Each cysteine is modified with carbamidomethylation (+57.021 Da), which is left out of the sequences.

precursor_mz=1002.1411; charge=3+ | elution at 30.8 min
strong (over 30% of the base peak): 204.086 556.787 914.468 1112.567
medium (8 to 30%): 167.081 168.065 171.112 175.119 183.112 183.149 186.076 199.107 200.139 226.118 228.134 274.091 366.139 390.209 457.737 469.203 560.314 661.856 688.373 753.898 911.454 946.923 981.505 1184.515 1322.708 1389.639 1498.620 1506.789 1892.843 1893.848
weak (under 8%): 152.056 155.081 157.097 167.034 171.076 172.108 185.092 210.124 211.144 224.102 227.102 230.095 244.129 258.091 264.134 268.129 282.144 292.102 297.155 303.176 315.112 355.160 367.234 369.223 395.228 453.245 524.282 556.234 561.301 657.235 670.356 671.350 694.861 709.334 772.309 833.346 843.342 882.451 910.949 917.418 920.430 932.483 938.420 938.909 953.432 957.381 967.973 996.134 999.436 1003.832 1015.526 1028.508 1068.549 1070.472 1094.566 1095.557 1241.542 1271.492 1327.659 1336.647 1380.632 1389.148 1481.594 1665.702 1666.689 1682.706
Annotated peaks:
| m/z | ion |
|---|---|
| 155.081 | int PG |
| 157.097 | int PS-CO |
| 167.081 | int PS-H2O |
| 171.112 | int GL |
| 175.119 | y1 |
| 183.149 | int PI-CO |
| 185.092 | int PS |
| 199.107 | int PT |
| 200.139 | a2 |
| 210.124 | b2-H2O |
| 211.144 | int PI |
| 226.118 | int PGA |
| 227.102 | int PE |
| 228.134 | b2 |
| 230.095 | int PC-CO |
| 258.091 | int PC |
| 264.134 | int PSP-H2O |
| 282.144 | int PSP |
| 297.155 | int PGAA |
| 303.176 | y2 |
| 315.112 | int GPC |
| 355.160 | int PEQ |
| 390.209 | y3 |
| 395.228 | int PSPI |
| 453.245 | b5 |
| 457.737 | y8 2+ |
| 469.203 | int PGAAGD |
| 524.282 | b6 |
| 556.787 | y10 2+ |
| 560.314 | y5 |
| 661.856 | y12 2+ |
| 670.356 | y6-H2O |
| 671.350 | y6-NH3 |
| 688.373 | y6 |
| 753.898 | y14 2+ |
| 910.949 | y17 2+ |
| 911.454 | y17 2+ isotope |
| 914.468 | y8 |
| 967.973 | y18 2+ |
| 996.134 | precursor-H2O 3+ |
| 999.436 | b11 |
| 1070.472 | b12 |
| 1094.566 | y10-H2O |
| 1112.567 | y10 |
| 1184.515 | b13 |
| 1241.542 | b14 |
| 1322.708 | y12 |
| 1380.632 | y28-NH3 2+ |
| 1389.148 | y28 2+ |
| 1389.639 | y28 2+ isotope |
| 1481.594 | b16-NH3 |
| 1498.620 | b16 |
| 1506.789 | y14 |
| 1682.706 | b18 |
| 1892.843 | b20 |
| 1893.848 | b20 isotope |
Proposed sequence: QVPGAAGDSSEANGPCPSPIPTPEQGLSQR
Chance of being right: 0.95
Modified residues: only the fixed ones | Molecular formula: C124H198N38O47S | Monoisotopic mass: 3003.3992 Da | Precursor mass error: +0.7 ppm | Matched intensity: 67% | Bonds covered: 16 of 29

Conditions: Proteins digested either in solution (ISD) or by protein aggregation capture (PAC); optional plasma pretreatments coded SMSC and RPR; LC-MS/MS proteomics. The peptides result from digestion with trypsin. Note that fragmentation was by HCD.